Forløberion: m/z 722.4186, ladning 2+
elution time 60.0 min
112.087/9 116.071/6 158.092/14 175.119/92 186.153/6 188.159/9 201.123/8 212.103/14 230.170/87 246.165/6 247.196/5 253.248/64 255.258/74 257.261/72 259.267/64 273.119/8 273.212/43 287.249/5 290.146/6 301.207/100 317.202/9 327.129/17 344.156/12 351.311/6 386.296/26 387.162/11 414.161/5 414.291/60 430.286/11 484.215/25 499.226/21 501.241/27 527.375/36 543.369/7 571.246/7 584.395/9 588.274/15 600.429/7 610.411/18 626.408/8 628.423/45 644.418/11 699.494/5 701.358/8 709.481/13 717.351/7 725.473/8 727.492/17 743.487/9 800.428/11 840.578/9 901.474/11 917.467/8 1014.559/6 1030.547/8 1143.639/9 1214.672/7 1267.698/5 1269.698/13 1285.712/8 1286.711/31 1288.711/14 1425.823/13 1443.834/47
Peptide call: unidentified
Observed mass: 1442.823 Da

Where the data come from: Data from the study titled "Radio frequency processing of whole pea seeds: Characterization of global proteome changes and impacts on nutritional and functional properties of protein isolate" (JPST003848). The analysed material came from Lathyrus oleraceus subsp. oleraceus. Conditions of this sample: material: seed protein isolate. Proteolytic enzyme: trypsin. Note that the instrument was Q Exactive.